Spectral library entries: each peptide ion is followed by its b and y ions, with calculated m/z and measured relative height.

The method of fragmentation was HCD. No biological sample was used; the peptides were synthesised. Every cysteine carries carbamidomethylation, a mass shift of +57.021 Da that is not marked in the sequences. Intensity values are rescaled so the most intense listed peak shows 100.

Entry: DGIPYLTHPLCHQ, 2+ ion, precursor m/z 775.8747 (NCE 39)
[147.0764, 26] [y1]
[173.0557, 7] [b2]
[284.1353, 52] [y2]
[286.1397, 8] [b3]
[383.1925, 3] [b4]
[396.1845, 3] [y6²⁺]
[444.1660, 39] [y3]
[446.7083, 1] [y7²⁺]
[503.2504, 2] [y8²⁺]
[557.2501, 11] [y4]
[584.7820, 2] [y9²⁺]
[633.3084, 5] [y10²⁺]
[654.3028, 100] [y5]
[791.3617, 11] [y6]
[892.4094, 11] [y7]
[897.4465, 1] [b8]
[994.4993, 2] [b9]
[1005.4935, 8] [y8]
[1168.5568, 5] [y9]
[1265.6095, 7] [y10]

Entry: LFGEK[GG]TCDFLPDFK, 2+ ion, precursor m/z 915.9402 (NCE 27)
[147.1128, 4] [y1]
[261.1598, 7] [b2]
[294.1812, 33] [y2]
[318.1812, 4] [b3]
[409.2082, 5] [y3]
[447.2238, 5] [b4]
[506.2609, 100] [y4]
[619.3450, 11] [y5]
[689.3617, 11] [b5]
[692.8319, 9] [y10²⁺]
[757.3532, 7] [y11²⁺]
[766.4134, 9] [y6]
[785.8640, 32] [y12²⁺]
[790.4094, 5] [b6]
[842.8875, 1] [b13²⁺]
[859.3981, 29] [y13²⁺]
[881.4404, 6] [y7]
[950.4400, 2] [b7]
[1041.4709, 15] [y8]
[1065.4669, 17] [b8]
[1142.5187, 33] [y9]
[1212.5354, 12] [b9]
[1325.6195, 31] [b10]
[1384.6566, 11] [y10]
[1422.6722, 1] [b11]
[1537.6991, 6] [b12]
[1570.7206, 11] [y12]

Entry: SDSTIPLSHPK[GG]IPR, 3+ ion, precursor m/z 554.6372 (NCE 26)
[175.1190, 2] [y1]
[203.0663, 9] [b2]
[290.0983, 2] [b3]
[362.7269, 1] [y5²⁺]
[391.1460, 3] [b4]
[431.2563, 1] [y6²⁺]
[474.7723, 3] [y7²⁺]
[504.2300, 2] [b5]
[531.3143, 2] [y8²⁺]
[579.8408, 100] [y9²⁺]
[636.3828, 12] [y10²⁺]
[686.9066, 7] [y11²⁺]
[724.4464, 9] [y5]
[730.4226, 21] [y12²⁺]
[861.5054, 1] [y6]
[948.5374, 2] [y7]
[1158.6742, 2] [y9]

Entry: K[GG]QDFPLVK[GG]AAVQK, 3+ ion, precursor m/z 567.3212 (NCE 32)
[147.1128, 18] [y1]
[243.6190, 1] [b3²⁺]
[275.1714, 18] [y2]
[317.1532, 3] [b4²⁺]
[365.6796, 20] [b5²⁺]
[371.2037, 8] [b2]
[374.2398, 19] [y3]
[379.7296, 18] [y6²⁺]
[429.2638, 19] [y7²⁺]
[445.2769, 30] [y4]
[486.2307, 14] [b3]
[516.3140, 72] [y5]
[534.3322, 21] [y9²⁺]
[592.8248, 3] [b8²⁺]
[607.8664, 4] [y10²⁺]
[628.3433, 2] [b9²⁺]
[633.2991, 100] [b4]
[663.8619, 3] [b10²⁺]
[665.3799, 1] [y11²⁺]
[729.4092, 8] [y12²⁺]
[730.3519, 10] [b5]
[758.4519, 78] [y6]
[777.4254, 2] [b12²⁺]
[843.4359, 55] [b6]
[857.5203, 48] [y7]
[942.5043, 29] [b7]
[970.6044, 12] [y8]
[1067.6571, 6] [y9]

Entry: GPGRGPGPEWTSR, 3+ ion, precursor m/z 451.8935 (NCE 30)
[155.0815, 13] [b2]
[175.1190, 12] [y1]
[212.1030, 1] [b3]
[213.1164, 1] [b5²⁺]
[261.6428, 10] [b6²⁺]
[262.1510, 11] [y2]
[275.1426, 2] [y4²⁺]
[290.1535, 8] [b7²⁺]
[338.6799, 16] [b8²⁺]
[363.1987, 40] [y3]
[368.2041, 8] [b4]
[388.1903, 21] [y6²⁺]
[403.2012, 15] [b9²⁺]
[425.2256, 15] [b5]
[465.2274, 3] [y8²⁺]
[493.7382, 2] [y9²⁺]
[496.2408, 4] [b10²⁺]
[522.2783, 14] [b6]
[549.2780, 77] [y4]
[571.7887, 3] [y10²⁺]
[579.2997, 64] [b7]
[600.2994, 100] [y11²⁺]
[648.8258, 6] [y12²⁺]
[678.3206, 32] [y5]
[775.3734, 9] [y6]
[805.3951, 19] [b9]
[832.3948, 11] [y7]
[986.4690, 2] [y9]

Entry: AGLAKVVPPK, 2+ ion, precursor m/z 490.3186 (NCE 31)
[129.0659, 3] [b2]
[147.1128, 17] [y1]
[242.1499, 17] [b3]
[244.1656, 36] [y2]
[313.1870, 10] [b4]
[320.2130, 4] [b7²⁺]
[334.2287, 3] [y6²⁺]
[341.2183, 100] [y3]
[368.7394, 11] [b8²⁺]
[369.7473, 6] [y7²⁺]
[426.2893, 8] [y8²⁺]
[440.2867, 9] [y4]
[441.2820, 7] [b5]
[454.8000, 14] [y9²⁺]
[539.3552, 8] [y5]
[540.3504, 21] [b6]
[639.4188, 69] [b7]
[667.4501, 14] [y6]
[736.4716, 12] [b8]
[738.4872, 17] [y7]
[851.5713, 3] [y8]
[908.5928, 1] [y9]

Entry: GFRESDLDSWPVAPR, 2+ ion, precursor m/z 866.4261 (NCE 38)
[175.1190, 26] [y1]
[205.0972, 19] [b2]
[272.1717, 37] [y2]
[343.2088, 19] [y3]
[361.1983, 18] [b3]
[442.2773, 5] [y4]
[460.7090, 2] [b8²⁺]
[490.2408, 5] [b4]
[504.2251, 2] [b9²⁺]
[539.3300, 54] [y5]
[577.2729, 4] [b5]
[645.7911, 3] [b11²⁺]
[692.2998, 75] [b6]
[725.4093, 12] [y6]
[764.3812, 3] [y13²⁺]
[805.3839, 6] [b7]
[812.4413, 100] [y7]
[920.4108, 71] [b8]
[927.4683, 18] [y8]
[1007.4429, 25] [b9]
[1040.5524, 43] [y9]
[1155.5793, 9] [y10]
[1193.5222, 23] [b10]
[1242.6113, 17] [y11]
[1290.5750, 1] [b11]
[1371.6539, 13] [y12]
[1389.6433, 4] [b12]
[1460.6804, 5] [b13]

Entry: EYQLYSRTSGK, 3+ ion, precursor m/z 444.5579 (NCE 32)
[147.1128, 23] [y1]
[204.1343, 45] [y2]
[274.6612, 3] [y5²⁺]
[291.1663, 7] [y3]
[318.1772, 38] [y6²⁺]
[392.2140, 5] [y4]
[399.7089, 100] [y7²⁺]
[456.2509, 57] [y8²⁺]
[520.2802, 9] [y9²⁺]
[548.3151, 8] [y5]
[601.8118, 2] [y10²⁺]
[635.3471, 54] [y6]
[798.4105, 47] [y7]
[911.4945, 7] [y8]